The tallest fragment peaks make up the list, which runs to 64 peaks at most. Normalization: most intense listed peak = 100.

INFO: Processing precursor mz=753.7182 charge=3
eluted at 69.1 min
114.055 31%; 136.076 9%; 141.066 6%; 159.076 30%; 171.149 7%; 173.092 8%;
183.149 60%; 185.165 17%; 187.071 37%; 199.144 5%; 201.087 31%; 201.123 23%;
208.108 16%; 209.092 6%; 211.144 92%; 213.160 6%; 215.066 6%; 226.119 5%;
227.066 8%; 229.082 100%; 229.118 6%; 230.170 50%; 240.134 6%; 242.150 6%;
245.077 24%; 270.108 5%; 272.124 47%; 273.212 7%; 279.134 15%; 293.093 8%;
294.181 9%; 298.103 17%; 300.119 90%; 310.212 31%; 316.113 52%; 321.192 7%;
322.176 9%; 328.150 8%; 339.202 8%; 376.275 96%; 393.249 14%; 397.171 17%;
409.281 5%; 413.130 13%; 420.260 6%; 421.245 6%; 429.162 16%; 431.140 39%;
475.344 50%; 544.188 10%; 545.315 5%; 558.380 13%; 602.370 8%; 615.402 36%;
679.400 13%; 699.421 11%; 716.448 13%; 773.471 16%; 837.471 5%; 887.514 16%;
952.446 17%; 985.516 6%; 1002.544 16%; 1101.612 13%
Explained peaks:
376.275	y1+ +K(tmt)
475.344	y2+ +V
679.400	y4+ +GM(ox)
837.471	y6+ +GT
114.055	b1+ +(ac)-A
229.082	b2+ +D
300.119	b3+ +A
429.162	b4+ +E
544.188	b5+ +D
558.380	y3-CH4SO+
615.402	y4-CH4SO+
716.448	y5-CH4SO+
773.471	y6-CH4SO+
887.514	y7-CH4SO+
1002.544	y8-CH4SO+
1101.612	y9-CH4SO+
201.087	a2+
272.124	a3+
298.103	int. DAE-H2O
310.212	int. PLV
316.113	int. DAE
339.202	int. IQP
409.281	int. PLVV
431.140	int. DAED
230.170	tag ion
Possible identities:
1. (ac)-ADAEDIQPLVVDNGTGM(ox)VK(tmt): near certain
Precursor error: +1.1 ppm; Matched intensity: 59%; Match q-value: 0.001; Protein's organism: Pisum sativum; Measured neutral mass: 2258.133 Da; Stretches of unproven order: I6-N13, G14-T15, G16-M17

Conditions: Biological source: Lathyrus oleraceus subsp. oleraceus. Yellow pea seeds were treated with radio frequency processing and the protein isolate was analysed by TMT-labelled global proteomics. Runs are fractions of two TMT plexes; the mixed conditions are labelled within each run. Conditions of this sample: material: seed protein isolate. Enzyme: trypsin. MS instrument: Q Exactive | fragmentation: HCD.